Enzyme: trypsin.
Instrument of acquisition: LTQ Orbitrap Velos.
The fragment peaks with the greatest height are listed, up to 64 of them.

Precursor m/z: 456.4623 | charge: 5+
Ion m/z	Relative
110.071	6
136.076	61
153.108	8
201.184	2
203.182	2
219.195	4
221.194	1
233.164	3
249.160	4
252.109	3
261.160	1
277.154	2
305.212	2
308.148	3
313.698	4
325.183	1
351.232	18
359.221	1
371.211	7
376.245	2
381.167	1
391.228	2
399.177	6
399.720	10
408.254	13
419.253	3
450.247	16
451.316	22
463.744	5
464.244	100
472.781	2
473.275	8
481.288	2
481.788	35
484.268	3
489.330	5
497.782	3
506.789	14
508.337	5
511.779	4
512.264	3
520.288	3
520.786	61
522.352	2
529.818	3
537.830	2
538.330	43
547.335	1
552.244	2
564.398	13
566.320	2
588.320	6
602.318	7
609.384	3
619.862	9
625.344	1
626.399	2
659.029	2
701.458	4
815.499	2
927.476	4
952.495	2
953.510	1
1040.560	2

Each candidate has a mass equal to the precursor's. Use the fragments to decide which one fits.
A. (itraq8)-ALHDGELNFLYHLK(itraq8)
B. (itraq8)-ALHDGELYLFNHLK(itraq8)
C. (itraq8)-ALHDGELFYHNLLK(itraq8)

B. Compare the matched b and y ions: 15 for A, 20 for B and 13 for C.

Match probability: 99%
Labelled peaks: 464.244 -> b6^2, 136.076 -> imm Y, 520.786 -> b7^2, 538.330 -> y6^2, 481.788 -> y5^2, 451.316 -> y1, 351.232 -> y3^2, 564.398 -> y2, 408.254 -> y4^2, 399.720 -> b5^2, 619.862 -> y7^2, 473.275 -> y5-NH3^2, 602.318 -> b8^2, 371.211 -> b4^2, 110.071 -> imm H, 399.177 -> internal FNH, 489.330 -> b2, 701.458 -> y3, 927.476 -> b6, 313.698 -> b3^2, 511.779 -> b7-H2O^2, 249.160 -> internal LY-CO, 529.818 -> y6-NH3^2, 252.109 -> internal NH, 233.164 -> internal LF-CO, 376.245 -> b1, 305.212 -> tag ion, 1040.560 -> b7, 815.499 -> y4, 277.154 -> internal LY, 359.221 -> y6^3, 261.160 -> internal LF